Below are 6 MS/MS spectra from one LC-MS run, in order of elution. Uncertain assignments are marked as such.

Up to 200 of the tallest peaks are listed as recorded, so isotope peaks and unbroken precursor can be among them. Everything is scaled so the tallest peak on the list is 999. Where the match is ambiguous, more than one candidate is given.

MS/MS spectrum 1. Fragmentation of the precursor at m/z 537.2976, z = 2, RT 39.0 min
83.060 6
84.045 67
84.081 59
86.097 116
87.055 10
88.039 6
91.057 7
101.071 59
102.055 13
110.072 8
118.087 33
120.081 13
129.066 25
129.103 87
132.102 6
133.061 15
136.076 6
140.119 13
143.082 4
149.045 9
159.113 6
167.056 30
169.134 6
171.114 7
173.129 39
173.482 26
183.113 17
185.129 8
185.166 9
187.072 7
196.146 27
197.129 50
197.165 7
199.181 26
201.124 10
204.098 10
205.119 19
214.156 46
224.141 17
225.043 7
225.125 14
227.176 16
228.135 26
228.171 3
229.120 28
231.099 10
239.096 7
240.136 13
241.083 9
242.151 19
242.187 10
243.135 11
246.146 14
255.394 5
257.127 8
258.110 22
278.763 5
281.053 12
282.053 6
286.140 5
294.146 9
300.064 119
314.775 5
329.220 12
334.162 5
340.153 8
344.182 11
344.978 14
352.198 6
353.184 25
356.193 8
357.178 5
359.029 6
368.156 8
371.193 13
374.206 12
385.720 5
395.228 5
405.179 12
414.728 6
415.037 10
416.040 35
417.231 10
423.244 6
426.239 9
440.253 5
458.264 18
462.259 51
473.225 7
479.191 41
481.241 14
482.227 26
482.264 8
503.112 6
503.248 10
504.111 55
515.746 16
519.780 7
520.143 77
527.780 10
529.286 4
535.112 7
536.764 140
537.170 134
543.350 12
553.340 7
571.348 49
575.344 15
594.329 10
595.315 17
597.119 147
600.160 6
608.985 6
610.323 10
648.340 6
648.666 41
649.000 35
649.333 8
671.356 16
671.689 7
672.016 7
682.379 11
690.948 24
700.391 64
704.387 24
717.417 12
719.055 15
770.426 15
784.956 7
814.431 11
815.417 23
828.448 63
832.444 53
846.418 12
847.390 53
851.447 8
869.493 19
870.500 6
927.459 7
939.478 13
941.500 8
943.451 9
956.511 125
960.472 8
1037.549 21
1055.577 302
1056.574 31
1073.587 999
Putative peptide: KVTELEQQV
Confidence in the match: 99%
Peak annotations:
84.045  imm E-H2O
84.081  imm K-NH3
86.097  imm L/I
101.071  imm Q
102.055  imm E
118.087  y1
228.135  y2-H2O
228.171  b2
229.120  y2-NH3
246.146  y2
329.220  b3
356.193  y3-H2O
357.178  y3-NH3
374.206  y3
414.728  b7++
440.253  b4-H2O
458.264  b4
503.248  y4
543.350  a5
553.340  b5-H2O
571.348  b5
682.379  b6-H2O
700.391  b6
828.448  b7
846.418  y7
939.478  b8-NH3
956.511  b8
1073.587  precursor
Looks chimeric with: QIQEIKESV, charge 2, m/z 537.30; its peaks: y2 205.119, b2 242.151, y3 334.162, y4 462.259, y5 575.344, y6 704.387, y7 832.444

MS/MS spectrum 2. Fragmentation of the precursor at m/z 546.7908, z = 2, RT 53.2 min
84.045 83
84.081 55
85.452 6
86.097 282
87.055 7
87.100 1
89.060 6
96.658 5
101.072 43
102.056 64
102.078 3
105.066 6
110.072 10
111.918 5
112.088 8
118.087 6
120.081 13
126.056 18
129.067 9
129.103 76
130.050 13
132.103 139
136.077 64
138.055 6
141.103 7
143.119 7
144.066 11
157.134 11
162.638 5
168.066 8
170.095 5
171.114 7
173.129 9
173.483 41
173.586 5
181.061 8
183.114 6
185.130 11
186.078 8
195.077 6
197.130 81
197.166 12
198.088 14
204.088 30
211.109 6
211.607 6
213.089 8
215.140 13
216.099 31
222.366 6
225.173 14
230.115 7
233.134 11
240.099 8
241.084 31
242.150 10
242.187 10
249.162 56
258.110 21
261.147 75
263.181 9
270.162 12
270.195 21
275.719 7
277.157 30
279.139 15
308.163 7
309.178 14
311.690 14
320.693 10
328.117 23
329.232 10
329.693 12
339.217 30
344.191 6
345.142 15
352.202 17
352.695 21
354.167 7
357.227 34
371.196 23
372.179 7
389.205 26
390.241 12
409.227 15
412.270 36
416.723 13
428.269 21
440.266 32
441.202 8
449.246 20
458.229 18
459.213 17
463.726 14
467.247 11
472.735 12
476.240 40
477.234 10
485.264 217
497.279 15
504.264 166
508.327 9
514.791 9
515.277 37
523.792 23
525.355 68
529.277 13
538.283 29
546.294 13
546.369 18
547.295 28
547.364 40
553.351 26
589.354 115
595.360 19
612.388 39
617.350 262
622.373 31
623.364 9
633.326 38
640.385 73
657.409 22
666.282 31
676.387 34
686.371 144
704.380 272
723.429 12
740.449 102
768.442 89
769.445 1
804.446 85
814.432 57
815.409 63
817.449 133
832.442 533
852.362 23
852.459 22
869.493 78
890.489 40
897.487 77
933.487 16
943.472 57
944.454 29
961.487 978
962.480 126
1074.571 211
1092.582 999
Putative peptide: RLSM[Oxidation]LSQEI
Confidence in the match: 99%
Peak annotations:
84.045  imm E-H2O
86.097  imm L/I
87.100  imm L/I 13C
101.072  imm Q
102.056  imm E
112.088  imm R-NH3
132.103  y1
198.088  internal SQ-H2O
216.099  internal SQ
230.115  internal QE-CO
240.099  internal QE-H2O
258.110  internal QE
261.147  y2
270.195  b2
309.178  b5++
329.232  a3
339.217  b3-H2O
345.142  internal SQE
352.695  b6++
357.227  b3
371.196  y3-H2O
372.179  y3-NH3
389.205  y3
416.723  b7++
440.266  b4-CH4SO
458.229  y4-H2O
459.213  y4-NH3
472.735  b8-NH3++
476.240  y4
504.264  b4
514.791  precursor-CH4SO++
538.283  precursor-NH3++
553.351  b5-CH4SO
589.354  a5
617.350  b5
640.385  b6-CH4SO
676.387  a6
686.371  b6-H2O
704.380  b6
768.442  b7-CH4SO
769.445  b7-CH4SO 13C
804.446  a7
814.432  b7-H2O
815.409  b7-NH3
832.442  b7
897.487  b8-CH4SO
933.487  a8
943.472  b8-H2O
944.454  b8-NH3
961.487  b8
1092.582  precursor

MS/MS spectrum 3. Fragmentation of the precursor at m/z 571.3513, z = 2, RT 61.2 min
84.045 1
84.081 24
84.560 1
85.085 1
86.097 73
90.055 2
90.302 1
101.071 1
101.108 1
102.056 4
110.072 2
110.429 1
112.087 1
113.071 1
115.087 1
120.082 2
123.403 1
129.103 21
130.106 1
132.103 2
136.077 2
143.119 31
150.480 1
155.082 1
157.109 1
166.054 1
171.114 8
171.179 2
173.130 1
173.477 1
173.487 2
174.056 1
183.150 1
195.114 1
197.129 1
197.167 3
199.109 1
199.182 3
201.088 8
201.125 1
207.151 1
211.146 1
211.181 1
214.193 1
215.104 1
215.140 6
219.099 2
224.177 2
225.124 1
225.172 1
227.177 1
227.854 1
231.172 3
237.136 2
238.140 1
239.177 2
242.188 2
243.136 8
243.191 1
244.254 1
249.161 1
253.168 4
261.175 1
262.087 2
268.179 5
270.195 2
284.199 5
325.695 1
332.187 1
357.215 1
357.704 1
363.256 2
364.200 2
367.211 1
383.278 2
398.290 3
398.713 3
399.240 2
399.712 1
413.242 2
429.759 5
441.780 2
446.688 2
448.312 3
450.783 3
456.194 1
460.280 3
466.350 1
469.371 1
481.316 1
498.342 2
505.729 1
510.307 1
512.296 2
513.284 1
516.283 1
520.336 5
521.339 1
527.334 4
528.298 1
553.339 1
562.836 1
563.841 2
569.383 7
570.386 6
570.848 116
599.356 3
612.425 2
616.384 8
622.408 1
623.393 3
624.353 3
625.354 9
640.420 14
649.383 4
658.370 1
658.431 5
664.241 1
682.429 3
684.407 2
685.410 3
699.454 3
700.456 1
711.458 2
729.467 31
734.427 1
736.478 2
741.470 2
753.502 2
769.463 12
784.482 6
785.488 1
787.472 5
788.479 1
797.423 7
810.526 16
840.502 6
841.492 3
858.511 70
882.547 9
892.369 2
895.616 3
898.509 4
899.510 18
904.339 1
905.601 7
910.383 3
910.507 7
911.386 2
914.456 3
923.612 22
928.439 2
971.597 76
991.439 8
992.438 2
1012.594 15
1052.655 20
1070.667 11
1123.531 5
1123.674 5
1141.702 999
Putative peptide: GLIELRKLEA
Confidence in the match: 99%
Peak annotations:
84.045  imm E-H2O
84.081  imm K-NH3
85.085  imm K-NH3 13C
86.097  imm L/I
90.055  y1
101.108  imm K
102.056  imm E
112.087  imm R-NH3
143.119  a2
171.114  b2
201.088  y2-H2O
219.099  y2
284.199  b3
332.187  y3
398.290  internal LRK
399.240  internal ELR
413.242  b4
429.759  y7++
460.280  y4
527.334  internal ELRK
562.836  precursor-NH3++
599.356  y5-NH3
616.384  y5
682.429  b6
711.458  y6-H2O
729.467  y6
810.526  b7
840.502  y7-H2O
841.492  y7-NH3
858.511  y7
895.616  a8
905.601  b8-H2O
923.612  b8
971.597  y8
1052.655  b9
1141.702  precursor

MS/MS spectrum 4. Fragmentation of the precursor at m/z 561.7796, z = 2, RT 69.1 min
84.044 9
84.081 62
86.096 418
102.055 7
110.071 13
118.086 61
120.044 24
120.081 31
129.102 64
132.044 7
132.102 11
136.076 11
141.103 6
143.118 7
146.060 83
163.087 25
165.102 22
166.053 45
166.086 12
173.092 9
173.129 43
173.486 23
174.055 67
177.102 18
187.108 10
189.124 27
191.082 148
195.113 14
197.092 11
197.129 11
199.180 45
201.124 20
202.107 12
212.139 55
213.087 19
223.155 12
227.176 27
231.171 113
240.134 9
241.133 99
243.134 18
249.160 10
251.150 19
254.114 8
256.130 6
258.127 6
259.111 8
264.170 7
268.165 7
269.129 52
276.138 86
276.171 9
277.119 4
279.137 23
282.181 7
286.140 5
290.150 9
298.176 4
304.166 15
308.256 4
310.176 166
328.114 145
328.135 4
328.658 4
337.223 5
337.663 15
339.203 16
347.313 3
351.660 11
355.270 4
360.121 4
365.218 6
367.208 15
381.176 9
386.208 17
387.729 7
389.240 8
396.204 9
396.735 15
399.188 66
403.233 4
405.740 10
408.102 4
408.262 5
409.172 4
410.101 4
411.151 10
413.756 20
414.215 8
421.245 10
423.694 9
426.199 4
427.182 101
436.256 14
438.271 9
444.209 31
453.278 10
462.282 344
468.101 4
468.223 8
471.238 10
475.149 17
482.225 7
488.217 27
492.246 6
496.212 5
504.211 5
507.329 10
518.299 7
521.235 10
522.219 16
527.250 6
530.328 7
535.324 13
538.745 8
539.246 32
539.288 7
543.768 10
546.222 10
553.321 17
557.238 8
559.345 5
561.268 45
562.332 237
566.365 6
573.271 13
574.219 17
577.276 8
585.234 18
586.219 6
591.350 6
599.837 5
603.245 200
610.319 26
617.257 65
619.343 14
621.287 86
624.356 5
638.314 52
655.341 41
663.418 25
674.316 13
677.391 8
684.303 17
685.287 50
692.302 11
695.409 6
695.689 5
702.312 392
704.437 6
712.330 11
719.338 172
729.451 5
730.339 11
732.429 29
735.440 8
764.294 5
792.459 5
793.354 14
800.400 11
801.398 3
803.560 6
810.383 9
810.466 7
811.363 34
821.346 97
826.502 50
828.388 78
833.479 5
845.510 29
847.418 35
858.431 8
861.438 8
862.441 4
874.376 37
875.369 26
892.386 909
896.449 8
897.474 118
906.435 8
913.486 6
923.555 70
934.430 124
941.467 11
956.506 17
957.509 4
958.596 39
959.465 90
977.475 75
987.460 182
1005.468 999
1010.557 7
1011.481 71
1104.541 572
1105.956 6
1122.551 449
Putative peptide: HLYYDEIAV
Confidence in the match: 55%
Peak annotations:
84.044  imm E-H2O
86.096  imm L/I
102.055  imm E
110.071  imm H
118.086  y1
136.076  imm Y
189.124  y2
223.155  a2
251.150  b2
396.204  b3-H2O
414.215  b3
577.276  b4
692.302  b5
793.354  a6
821.346  b6
906.435  a7
934.430  b7
977.475  a8
987.460  b8-H2O
1005.468  b8
1122.551  precursor
Looks chimeric with: SLPPGLAVKEL, charge 2, m/z 562.34; its peaks: y1 132.102, b2 201.124, b3 298.176, y3 389.240, y5 559.345, y7 729.451, b8 735.440, y8 826.502, y9 923.555

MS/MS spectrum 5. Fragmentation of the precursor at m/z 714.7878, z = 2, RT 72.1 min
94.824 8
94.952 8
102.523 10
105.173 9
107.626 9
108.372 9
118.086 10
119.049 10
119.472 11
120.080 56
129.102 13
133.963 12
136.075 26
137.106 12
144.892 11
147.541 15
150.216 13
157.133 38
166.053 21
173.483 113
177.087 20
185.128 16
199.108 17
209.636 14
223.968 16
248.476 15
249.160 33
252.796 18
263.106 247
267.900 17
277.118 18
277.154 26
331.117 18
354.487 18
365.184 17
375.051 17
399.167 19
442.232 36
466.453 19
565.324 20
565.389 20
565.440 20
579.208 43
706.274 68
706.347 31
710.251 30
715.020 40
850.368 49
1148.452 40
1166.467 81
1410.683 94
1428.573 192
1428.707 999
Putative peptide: ALFEEEMDSNPM[Oxidation]
Confidence in the match: 90%
Peak annotations:
120.080  imm F
157.133  a2
166.053  y1
185.128  b2
199.108  y2-CH4SO
263.106  y2
579.208  y5
706.274  precursor-NH3++
710.251  y6
850.368  b7
1148.452  b10-H2O
1166.467  b10
1428.573  precursor

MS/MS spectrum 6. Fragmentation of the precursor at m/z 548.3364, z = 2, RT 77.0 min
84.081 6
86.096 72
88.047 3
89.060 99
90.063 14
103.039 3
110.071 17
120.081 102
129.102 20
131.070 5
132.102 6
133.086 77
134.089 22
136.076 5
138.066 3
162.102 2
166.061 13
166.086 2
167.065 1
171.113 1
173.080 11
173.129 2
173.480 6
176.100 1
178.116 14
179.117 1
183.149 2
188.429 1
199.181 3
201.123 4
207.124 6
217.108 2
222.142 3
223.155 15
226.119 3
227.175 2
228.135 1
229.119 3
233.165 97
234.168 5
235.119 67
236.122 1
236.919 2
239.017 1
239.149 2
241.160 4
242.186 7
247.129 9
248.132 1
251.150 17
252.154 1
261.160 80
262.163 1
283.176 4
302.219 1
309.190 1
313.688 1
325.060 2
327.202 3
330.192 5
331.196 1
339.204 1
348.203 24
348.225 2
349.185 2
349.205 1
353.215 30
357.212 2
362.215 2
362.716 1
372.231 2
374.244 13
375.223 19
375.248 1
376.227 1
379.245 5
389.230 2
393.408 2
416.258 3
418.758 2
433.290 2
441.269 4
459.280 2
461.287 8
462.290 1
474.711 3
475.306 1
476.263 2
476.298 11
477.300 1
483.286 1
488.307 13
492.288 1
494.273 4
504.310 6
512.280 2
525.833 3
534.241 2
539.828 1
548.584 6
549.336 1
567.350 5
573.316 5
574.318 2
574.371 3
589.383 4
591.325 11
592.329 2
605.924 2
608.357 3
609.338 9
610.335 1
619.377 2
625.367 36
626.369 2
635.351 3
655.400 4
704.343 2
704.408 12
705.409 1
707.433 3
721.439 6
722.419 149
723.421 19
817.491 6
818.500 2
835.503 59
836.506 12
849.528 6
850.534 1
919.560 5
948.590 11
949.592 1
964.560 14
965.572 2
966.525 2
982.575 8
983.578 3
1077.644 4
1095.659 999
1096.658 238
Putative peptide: FLLPHLKDI
Confidence in the match: 90%
Peak annotations:
84.081  imm K-NH3
86.096  imm L/I
110.071  imm H
120.081  imm F
132.102  y1
229.119  y2-H2O
233.165  a2
234.168  a2 13C
247.129  y2
248.132  y2 13C
261.160  b2
262.163  b2 13C
348.203  internal LPH
349.205  internal LPH 13C
357.212  y3-H2O
374.244  b3
375.223  y3
375.248  b3 13C
376.227  y3 13C
379.245  internal HLK
461.287  internal LLPH
462.290  internal LLPH 13C
476.298  internal PHLK
477.300  internal PHLK 13C
488.307  y4
494.273  internal HLKD
591.325  internal PHLKD
592.329  internal PHLKD 13C
608.357  b5
625.367  y5
626.369  y5 13C
704.408  y6-H2O
705.409  y6-H2O 13C
721.439  b6
722.419  y6
723.421  y6 13C
817.491  y7-H2O
818.500  y7-H2O 13C
835.503  y7
836.506  y7 13C
849.528  b7
850.534  b7 13C
948.590  y8
949.592  y8 13C
964.560  b8
1095.659  precursor
1096.658  precursor 13C

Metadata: Source species: Homo sapiens. Experimental condition: run type: fraction series; strain: SK-N-MC expressing HLA-A*02:01; material: cells; health: Ewing sarcoma; treatment: untreated; extract: HLA class I peptides (bb7.2 immunoprecipitation); fraction: 3. A protease was not used on the sample before the peptides were measured. These spectra were measured on Orbitrap Fusion.